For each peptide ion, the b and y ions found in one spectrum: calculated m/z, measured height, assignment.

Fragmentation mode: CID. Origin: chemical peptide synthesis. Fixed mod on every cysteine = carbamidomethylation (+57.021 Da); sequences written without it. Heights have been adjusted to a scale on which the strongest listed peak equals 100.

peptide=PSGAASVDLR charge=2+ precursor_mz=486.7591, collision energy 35
175.119 [4] "y1",
185.092 [8] "b2",
242.114 [5] "b3",
288.203 [100] "y2",
295.169 [1] "y5^2",
313.151 [12] "b4",
330.687 [1] "y6^2",
366.206 [5] "y7^2",
384.188 [11] "b5",
403.230 [6] "y3",
438.233 [2] "y9^2",
471.220 [4] "b6",
502.298 [5] "y4",
570.288 [2] "b7",
589.330 [25] "y5",
660.367 [29] "y6",
685.315 [75] "b8",
731.405 [5] "y7",
788.426 [38] "y8",
798.399 [1] "b9",
875.458 [20] "y9"

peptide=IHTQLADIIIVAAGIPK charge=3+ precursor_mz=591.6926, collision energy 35
179.128 [1] "y3^2",
243.158 [1] "y5^2",
244.166 [31] "y2",
251.150 [1] "b2",
297.174 [1] "b5^2",
328.211 [1] "y7^2",
352.198 [1] "b3",
357.250 [10] "y3",
384.753 [5] "y8^2",
390.206 [1] "b7^2",
414.271 [12] "y4",
441.295 [3] "y9^2",
446.748 [6] "b8^2",
480.257 [2] "b4",
485.308 [15] "y5",
497.837 [1] "y10^2",
503.290 [11] "b9^2",
555.350 [4] "y11^2",
556.345 [17] "y6",
559.832 [16] "b10^2",
609.366 [9] "b11^2",
644.885 [15] "b12^2",
655.414 [16] "y7",
664.378 [1] "b6",
680.403 [14] "b13^2",
708.914 [49] "b14^2",
711.440 [1] "y14^2",
765.456 [100] "b15^2",
768.498 [14] "y8",
779.405 [5] "b7",
830.493 [2] "y16^2",
881.582 [2] "y9",
892.489 [8] "b8",
994.666 [1] "y10",
1005.573 [7] "b9",
1109.693 [1] "y11",
1118.657 [1] "b10",
1217.725 [1] "b11",
1288.762 [1] "b12",
1293.814 [1] "y13",
1359.799 [1] "b13",
1416.821 [1] "b14"

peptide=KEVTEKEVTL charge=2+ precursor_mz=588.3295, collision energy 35
233.150 [35] "y2",
258.145 [12] "b2",
294.155 [1] "b5^2",
295.181 [1] "y5^2",
332.218 [4] "y3",
357.213 [35] "b3",
358.203 [9] "b6^2",
410.227 [1] "y7^2",
422.724 [5] "b7^2",
458.261 [43] "b4",
461.261 [5] "y4",
472.258 [29] "b8^2",
522.782 [100] "b9^2",
524.282 [8] "y9^2",
715.398 [16] "b6",
718.398 [11] "y6",
819.446 [31] "y7",
844.441 [13] "b7",
918.514 [39] "y8",
943.509 [63] "b8",
1044.557 [4] "b9",
1047.557 [47] "y9"

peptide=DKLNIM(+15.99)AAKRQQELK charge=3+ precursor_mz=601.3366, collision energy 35
179.110 [1] "b3^2",
195.123 [1] "y3^2",
236.132 [1] "b4^2",
244.129 [5] "b2",
259.153 [1] "y4^2",
260.197 [11] "y2",
323.182 [1] "y5^2",
357.213 [5] "b3",
366.191 [1] "b6^2",
389.239 [1] "y3",
401.233 [1] "y6^2",
437.229 [1] "b8^2",
465.280 [1] "y7^2",
471.256 [1] "b4",
500.799 [2] "y8^2",
501.276 [4] "b9^2",
517.298 [1] "y4",
536.317 [4] "y9^2",
579.327 [3] "b10^2",
584.340 [12] "b5",
609.835 [4] "y10^2",
643.356 [1] "b11^2",
645.357 [2] "y5",
666.377 [10] "y11^2",
707.385 [2] "b12^2",
723.398 [56] "y12^2",
731.376 [4] "b6",
771.906 [45] "b13^2",
779.940 [100] "y13^2",
801.458 [2] "y6",
802.413 [2] "b7",
828.448 [18] "b14^2",
873.450 [1] "b8",
929.553 [1] "y7",
1000.590 [1] "y8",
1001.545 [1] "b9",
1071.627 [1] "y9",
1157.646 [1] "b10",
1218.662 [1] "y10",
1285.704 [1] "b11",
1413.763 [1] "b12"